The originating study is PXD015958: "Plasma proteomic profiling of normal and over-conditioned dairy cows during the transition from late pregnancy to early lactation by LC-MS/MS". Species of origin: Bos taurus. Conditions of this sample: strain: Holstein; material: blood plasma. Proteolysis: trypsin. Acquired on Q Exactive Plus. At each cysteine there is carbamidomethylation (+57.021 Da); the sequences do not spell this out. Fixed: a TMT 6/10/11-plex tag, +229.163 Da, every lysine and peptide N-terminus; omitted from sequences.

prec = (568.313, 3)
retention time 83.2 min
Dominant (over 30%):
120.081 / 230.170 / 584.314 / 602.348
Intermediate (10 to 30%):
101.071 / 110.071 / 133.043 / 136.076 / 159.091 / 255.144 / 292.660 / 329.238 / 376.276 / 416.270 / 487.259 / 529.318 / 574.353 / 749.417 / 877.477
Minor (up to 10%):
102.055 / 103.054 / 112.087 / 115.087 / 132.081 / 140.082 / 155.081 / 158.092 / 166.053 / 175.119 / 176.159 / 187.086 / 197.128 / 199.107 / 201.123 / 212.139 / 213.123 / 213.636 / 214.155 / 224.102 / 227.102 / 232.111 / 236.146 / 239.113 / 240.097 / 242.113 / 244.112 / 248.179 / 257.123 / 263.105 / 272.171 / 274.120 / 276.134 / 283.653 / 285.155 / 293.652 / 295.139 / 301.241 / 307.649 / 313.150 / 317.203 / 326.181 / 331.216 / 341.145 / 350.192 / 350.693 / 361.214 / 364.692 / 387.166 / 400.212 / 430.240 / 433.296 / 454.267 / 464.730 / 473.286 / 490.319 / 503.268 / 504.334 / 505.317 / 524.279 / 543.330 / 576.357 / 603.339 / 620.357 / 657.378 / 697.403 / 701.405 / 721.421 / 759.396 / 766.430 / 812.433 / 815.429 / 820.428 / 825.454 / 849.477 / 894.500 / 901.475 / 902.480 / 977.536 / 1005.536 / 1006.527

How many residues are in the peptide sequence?
The peptide has 13 residues.

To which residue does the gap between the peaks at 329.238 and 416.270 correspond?
That is a gap of 87.032, so it matches serine (S) (residue mass 87.032).

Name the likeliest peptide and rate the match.
* VSWFQEIPGSAPR (probable, 90%)

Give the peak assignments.
| m/z | ion |
|---|---|
| 175.12 | y1 |
| 272.17 | y2 |
| 430.24 | y4 |
| 487.26 | y5 |
| 584.31 | y6 |
| 292.66 | y6^2+ |
| 697.40 | y7 |
| 329.24 | b1 |
| 416.27 | b2 |
| 602.35 | b3 |
| 749.42 | b4 |
| 877.48 | b5 |
| 1006.53 | b6 |
| 158.09 | y1-17 |
| 255.14 | y2-17 |
| 326.18 | y3-17 |
| 283.65 | y6-18^2+ |
| 301.24 | a1 |
| 574.35 | a3 |
| 721.42 | a4 |
| 849.48 | a5 |
| 155.08 | int. PG |
| 224.10 | int. PGS-18 |
| 242.11 | int. PGS |
| 274.12 | int. SW |
| 276.13 | int. FQ |
| 313.15 | int. PGSA |
| 101.07 | imm. Q |
| 102.06 | imm. E |
| 112.09 | imm. R-17 |
| 120.08 | imm. F |
| 159.09 | imm. W |
| 230.17 | tag ion |